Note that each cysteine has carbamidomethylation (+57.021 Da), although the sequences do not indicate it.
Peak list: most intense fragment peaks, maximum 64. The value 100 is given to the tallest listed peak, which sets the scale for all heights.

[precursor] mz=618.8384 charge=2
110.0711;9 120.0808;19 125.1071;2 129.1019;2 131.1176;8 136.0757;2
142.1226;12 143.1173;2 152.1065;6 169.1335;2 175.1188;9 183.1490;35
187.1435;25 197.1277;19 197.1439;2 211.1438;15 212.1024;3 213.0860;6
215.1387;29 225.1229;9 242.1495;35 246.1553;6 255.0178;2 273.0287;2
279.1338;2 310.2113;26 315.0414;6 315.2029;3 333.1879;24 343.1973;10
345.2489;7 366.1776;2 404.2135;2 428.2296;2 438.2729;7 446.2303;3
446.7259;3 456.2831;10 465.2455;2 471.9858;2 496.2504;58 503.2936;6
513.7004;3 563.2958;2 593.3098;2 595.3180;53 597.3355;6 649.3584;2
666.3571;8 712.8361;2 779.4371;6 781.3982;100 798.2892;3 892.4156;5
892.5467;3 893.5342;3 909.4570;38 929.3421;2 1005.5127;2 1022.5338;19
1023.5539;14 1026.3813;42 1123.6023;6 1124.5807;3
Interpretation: LTLQWVYSAR
Confidence: confident, 99%
PTMs: none
Chemical formula: C58H89N15O15
Protein match: Transferrin receptor protein 2 (TFR2, Q9UP52)
Protein positions: 669-678
Observed mass: 1235.662 Da
Stretches of unproven order: L1-T2
Annotated peaks: y6 = 781.40, y4 = 496.25, y5 = 595.32, y7 = 909.46, internal LQ = 242.15, b2 = 215.14, b3-H2O = 310.21, a2 = 187.14, y3 = 333.19, y8 = 1022.53, b2-H2O = 197.13, internal TLQ = 343.20, b4 = 456.28, y1 = 175.12, b4-H2O = 438.27, y2 = 246.16, y7-H2O++ = 446.23, internal LQW = 428.23, y8-NH3 = 1005.51, immonium Y = 136.08

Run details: Taxonomy: Homo sapiens. The peptide ions were fragmented by HCD.